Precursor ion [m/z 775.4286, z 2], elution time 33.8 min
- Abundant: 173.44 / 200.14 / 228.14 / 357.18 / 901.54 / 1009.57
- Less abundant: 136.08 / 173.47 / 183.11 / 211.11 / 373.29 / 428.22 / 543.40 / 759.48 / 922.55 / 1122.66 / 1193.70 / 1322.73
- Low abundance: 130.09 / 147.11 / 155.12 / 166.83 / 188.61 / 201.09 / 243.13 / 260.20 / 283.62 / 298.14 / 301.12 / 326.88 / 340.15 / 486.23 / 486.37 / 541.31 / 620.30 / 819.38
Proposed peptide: NLEALSYSEGILLK - confident, 99%
PTMs: none
Precursor error: +1.8 ppm
From protein: Outer membrane efflux protein (tolC, D5REV9)
Residues: 149-162
Species: Fusobacterium nucleatum
Observed mass: 1548.843 Da
Order taken from the database: N1-L2, S8-E9
Peak labels:
* 130.09 = y1-NH3
* 136.08 = Y immonium
* 147.11 = y1
* 200.14 = a2
* 211.11 = b2-NH3
* 228.14 = b2
* 260.20 = y2
* 340.15 = b3-NH3
* 357.18 = b3
* 373.29 = y3
* 428.22 = b4
* 486.37 = y4
* 541.31 = b5
* 543.40 = y5
* 759.48 = y7
* 922.55 = y8
* 1009.57 = y9
* 1122.66 = y10
* 1193.70 = y11
* 1322.73 = y12

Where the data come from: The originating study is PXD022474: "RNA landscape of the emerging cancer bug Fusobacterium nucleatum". In terms of species, the sample is from Fusobacterium nucleatum subsp. nucleatum ATCC 23726. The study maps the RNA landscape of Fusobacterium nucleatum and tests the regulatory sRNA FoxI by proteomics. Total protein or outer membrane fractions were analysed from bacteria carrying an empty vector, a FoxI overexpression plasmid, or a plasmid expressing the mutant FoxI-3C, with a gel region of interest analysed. Sample details: strain: ATCC 23726. Proteins were cut into peptides with trypsin. How were the spectra acquired? On Orbitrap Fusion, using HCD.